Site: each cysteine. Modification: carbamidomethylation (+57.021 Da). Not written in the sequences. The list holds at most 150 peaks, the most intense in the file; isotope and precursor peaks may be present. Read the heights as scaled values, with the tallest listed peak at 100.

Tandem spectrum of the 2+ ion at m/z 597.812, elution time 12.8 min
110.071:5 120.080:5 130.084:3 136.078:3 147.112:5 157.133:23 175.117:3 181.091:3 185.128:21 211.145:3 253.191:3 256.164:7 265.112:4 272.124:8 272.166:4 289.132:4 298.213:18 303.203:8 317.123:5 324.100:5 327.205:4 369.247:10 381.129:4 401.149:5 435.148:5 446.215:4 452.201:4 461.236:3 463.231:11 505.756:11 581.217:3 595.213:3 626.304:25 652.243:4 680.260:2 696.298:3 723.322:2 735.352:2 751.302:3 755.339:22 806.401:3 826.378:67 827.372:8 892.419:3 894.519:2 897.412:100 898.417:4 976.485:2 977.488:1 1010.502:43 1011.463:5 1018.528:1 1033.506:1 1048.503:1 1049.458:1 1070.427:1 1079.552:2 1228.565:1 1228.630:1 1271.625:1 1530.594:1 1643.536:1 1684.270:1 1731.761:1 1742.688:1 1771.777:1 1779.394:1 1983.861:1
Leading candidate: ALIAAEYCGVK (very strong)
Modified residues: only the fixed ones | Share of listed intensity explained: 77% | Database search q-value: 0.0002 | Observed mass: 1193.609 Da | Order not shown by the fragments: A1-L2, G9-V10
Peaks accounted for:
  147.112 y1
  303.203 y3
  463.231 y4
  626.304 y5
  755.339 y6
  826.378 y7
  897.412 y8
  1010.502 y9
  505.756 y9(2+)
  185.128 b2
  298.213 b3
  369.247 b4
  892.419 b8
  1048.503 b10
  130.084 y1-17
  446.215 y4-17
  157.133 a2
  256.164 int. IAA
  272.124 int. AAE
  324.100 int. YC
  136.078 Imm-Y
  898.417 y8 M+1

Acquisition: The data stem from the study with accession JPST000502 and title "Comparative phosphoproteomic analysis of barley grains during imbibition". Recorded for this sample: organism: Hordeum vulgare; strain: Golden Promise; material: embryo; extract: phosphopeptide enrichment (HAMMOC, titania). The digestion used trypsin. The spectra were recorded on TripleTOF 5600.